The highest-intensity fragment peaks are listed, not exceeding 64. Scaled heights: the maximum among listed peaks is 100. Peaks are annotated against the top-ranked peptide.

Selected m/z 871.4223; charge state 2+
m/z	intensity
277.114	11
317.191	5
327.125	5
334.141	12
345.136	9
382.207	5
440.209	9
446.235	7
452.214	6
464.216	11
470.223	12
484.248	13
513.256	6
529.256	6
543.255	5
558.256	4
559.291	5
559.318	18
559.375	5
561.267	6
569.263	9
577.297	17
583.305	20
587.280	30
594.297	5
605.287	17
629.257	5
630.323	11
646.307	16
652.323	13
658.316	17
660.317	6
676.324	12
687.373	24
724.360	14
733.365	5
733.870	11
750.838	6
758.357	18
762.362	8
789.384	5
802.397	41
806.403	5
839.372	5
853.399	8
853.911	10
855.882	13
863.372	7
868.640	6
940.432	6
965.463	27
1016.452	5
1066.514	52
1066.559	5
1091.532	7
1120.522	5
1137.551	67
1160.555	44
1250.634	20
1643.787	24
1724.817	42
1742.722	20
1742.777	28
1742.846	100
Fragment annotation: 317.19 (y3) | 446.24 (y4) | 559.32 (y5) | 687.37 (y6) | 802.40 (y7) | 965.46 (y8) | 1066.51 (y9) | 1137.55 (y10) | 1250.63 (y11) | 733.37 (y14 2+) | 277.11 (b2) | 334.14 (b3) | 605.29 (b6) | 676.32 (b7) | 940.43 (b9) | 1120.52 (y10-NH3) | 724.36 (y14-H2O 2+) | 789.38 (y15-NH3 2+) | 587.28 (b6-H2O) | 658.32 (b7-H2O) | 577.30 (a6) | 345.14 (internal EGGT)
Putative peptide: FEGGTLATYDQLEAAR
Posterior probability: 99%
Modified residues: none
Molecular formula: C76H116N20O27
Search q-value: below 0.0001
Residues whose order the peaks leave open: F1-E2, G4-T5, A14-R16

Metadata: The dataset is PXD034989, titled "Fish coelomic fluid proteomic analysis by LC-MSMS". Proteolysis was carried out with trypsin. Spectra were acquired on timsTOF Pro.